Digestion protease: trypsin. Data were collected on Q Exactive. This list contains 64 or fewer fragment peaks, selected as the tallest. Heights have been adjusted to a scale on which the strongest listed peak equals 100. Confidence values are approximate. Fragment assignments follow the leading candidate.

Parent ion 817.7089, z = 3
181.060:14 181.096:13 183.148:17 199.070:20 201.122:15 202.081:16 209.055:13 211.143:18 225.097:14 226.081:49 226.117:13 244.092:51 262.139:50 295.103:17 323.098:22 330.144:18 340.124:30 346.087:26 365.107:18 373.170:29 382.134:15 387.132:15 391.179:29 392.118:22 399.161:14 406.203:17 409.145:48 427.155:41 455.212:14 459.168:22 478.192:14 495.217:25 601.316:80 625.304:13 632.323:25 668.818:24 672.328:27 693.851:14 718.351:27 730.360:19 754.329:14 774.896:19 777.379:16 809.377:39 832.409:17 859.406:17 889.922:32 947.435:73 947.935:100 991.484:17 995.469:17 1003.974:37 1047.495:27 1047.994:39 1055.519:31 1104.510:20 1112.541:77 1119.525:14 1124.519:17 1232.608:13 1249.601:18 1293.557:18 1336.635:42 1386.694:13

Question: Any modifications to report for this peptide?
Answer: No, none to report.

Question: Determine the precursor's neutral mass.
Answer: 2450.105 Da, where the mass equals 3 times (m/z − 1.00728).

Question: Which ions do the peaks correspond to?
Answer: 262.139 [y2], 391.179 [y3], 601.316 [y5], 730.360 [y6], 859.406 [y7], 1055.519 [y9], 1112.541 [y10], 1249.601 [y11], 625.304 [y11++], 1336.635 [y12], 668.818 [y12++], 718.351 [y13++], 774.896 [y14++], 832.409 [y15++], 889.922 [y16++], 947.435 [y17++], 1003.974 [y18++], 1047.495 [y19++], 1104.510 [y20++], 244.092 [b2], 373.170 [y3-H2O], 995.469 [y18-NH3++], 226.081 [b2-H2O], 340.124 [b3-H2O], 427.155 [b4-H2O], 183.148 [internal-PI-CO], 201.122 [internal-SL], 202.081 [internal-NS], 211.143 [internal-PI], 225.097 [internal-SH], 346.087 [internal-DDD], 455.212 [internal-PVEE], 459.168 [internal-LDDD], 947.935 [y17++ M+1], 1047.994 [y19++ M+1]

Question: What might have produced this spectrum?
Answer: ENNSLDDDIVSHGPVEEPIEDK
Match confidence: 99%

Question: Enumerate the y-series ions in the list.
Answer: y2, y3, y5, y6, y7, y9, y10, y11, y12, y13, y14, y15, y16, y17, y18, y19 and y20.

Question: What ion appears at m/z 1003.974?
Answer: Peak m/z 1003.974 -> y18++: the last 18 residues (LDDDIVSHGPVEEPIEDK), charge 2+.